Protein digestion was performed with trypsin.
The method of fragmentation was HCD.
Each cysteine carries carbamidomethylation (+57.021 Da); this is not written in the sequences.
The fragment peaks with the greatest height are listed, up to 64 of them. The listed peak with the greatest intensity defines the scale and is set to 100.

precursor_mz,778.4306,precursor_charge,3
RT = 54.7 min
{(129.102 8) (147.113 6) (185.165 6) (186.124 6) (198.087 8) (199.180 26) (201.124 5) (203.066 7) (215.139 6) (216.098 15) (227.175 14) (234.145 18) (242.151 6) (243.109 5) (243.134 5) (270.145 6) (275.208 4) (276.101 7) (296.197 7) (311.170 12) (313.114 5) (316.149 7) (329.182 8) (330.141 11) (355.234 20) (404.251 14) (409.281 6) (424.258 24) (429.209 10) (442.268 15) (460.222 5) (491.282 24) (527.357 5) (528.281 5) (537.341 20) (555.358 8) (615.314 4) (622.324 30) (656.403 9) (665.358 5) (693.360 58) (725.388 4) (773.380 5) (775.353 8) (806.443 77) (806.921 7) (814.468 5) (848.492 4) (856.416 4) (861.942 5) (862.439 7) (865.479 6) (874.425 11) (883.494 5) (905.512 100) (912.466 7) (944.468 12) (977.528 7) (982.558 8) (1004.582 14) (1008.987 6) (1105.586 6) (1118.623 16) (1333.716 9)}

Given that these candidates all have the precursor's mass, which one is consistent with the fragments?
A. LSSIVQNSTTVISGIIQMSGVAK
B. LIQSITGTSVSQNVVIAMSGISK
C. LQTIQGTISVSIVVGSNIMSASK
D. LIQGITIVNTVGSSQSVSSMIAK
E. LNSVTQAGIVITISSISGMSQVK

Answer: B (LIQSITGTSVSQNVVIAMSGISK).

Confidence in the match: very strong, 99%
Annotated peaks:
  129.102 y1-18
  147.113 y1
  198.087 int QS-18
  199.180 a2
  201.124 int SI
  215.139 int IT
  216.098 int QS
  227.175 b2
  234.145 y2
  242.151 int IQ
  243.109 int QN
  276.101 int MSG
  311.170 int IQS-18
  329.182 int IQS
  330.141 int SQN
  355.234 b3
  404.251 y4
  424.258 b4-18
  429.209 int VSQN
  442.268 b4
  491.282 y5
  537.341 b5-18
  622.324 y6
  656.403 b6
  693.360 y7
  806.443 y8
  814.468 b8
  883.494 b9-18
  905.512 y9
  982.558 b10-18
  1004.582 y10
  1118.623 y11
  1333.716 y13